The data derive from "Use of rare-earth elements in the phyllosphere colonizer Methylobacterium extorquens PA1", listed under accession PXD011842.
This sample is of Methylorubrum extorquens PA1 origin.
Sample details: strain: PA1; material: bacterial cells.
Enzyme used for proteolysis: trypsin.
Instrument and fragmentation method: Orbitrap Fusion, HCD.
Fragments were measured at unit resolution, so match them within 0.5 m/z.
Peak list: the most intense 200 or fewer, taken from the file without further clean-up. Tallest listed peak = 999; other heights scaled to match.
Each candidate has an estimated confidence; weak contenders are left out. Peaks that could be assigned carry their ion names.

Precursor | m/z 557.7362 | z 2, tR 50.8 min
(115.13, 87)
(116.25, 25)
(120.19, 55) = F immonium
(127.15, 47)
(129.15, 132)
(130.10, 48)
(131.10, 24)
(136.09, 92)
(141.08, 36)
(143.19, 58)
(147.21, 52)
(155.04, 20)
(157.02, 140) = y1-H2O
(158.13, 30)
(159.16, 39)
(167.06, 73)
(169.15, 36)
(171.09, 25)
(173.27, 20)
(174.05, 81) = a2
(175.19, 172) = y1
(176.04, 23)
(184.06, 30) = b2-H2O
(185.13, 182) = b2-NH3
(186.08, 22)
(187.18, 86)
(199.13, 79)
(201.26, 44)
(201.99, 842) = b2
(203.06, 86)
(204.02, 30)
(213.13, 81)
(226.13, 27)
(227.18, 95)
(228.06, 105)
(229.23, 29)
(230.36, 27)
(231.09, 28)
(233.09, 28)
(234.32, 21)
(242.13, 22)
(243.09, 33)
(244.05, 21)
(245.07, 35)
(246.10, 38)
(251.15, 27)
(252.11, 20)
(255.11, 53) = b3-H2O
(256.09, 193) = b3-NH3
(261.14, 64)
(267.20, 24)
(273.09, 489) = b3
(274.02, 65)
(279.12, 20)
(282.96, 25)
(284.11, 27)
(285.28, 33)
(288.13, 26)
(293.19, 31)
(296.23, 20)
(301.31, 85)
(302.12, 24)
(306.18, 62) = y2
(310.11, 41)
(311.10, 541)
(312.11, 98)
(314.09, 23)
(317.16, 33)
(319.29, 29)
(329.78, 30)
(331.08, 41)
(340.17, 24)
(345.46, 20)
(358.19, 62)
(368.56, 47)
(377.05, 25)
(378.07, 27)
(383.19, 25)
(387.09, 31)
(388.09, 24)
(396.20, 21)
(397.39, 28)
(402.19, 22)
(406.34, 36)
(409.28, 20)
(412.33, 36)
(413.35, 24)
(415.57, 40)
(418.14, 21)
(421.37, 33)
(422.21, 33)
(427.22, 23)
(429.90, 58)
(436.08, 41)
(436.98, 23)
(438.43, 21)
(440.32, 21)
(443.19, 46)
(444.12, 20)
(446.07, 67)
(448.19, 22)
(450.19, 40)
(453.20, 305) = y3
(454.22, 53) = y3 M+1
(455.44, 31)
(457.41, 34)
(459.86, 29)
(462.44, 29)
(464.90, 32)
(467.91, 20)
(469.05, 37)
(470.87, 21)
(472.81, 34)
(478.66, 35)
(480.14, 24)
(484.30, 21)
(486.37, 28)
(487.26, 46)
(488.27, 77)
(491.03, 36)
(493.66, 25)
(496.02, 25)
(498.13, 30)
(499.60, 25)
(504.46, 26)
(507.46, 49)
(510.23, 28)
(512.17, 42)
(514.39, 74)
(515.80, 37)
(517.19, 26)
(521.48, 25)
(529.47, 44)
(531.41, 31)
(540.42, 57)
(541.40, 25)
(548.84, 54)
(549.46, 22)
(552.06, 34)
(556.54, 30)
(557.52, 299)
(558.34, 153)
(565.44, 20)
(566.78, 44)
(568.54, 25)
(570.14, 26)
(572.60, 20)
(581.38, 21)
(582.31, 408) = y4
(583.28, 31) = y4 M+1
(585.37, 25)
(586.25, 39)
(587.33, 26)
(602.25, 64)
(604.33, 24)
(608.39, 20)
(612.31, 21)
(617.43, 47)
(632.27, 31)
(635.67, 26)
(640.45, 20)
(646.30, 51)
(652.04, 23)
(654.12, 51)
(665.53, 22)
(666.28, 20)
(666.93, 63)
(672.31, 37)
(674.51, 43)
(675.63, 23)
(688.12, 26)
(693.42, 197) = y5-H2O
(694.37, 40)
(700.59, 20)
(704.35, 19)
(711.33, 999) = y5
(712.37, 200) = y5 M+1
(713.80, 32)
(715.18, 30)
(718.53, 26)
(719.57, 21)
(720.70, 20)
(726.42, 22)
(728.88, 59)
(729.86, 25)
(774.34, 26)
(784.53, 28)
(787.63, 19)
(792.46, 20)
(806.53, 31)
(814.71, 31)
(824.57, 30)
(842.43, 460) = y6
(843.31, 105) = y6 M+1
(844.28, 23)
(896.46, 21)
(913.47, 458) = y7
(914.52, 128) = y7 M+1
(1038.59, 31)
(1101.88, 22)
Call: SNAMEEFMR
Certainty: 0.99
Mods: none
Calculated mass: 1113.4583 Da
Mass error: -0.4 ppm
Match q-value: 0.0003
Precursor neutral mass: 1113.458 Da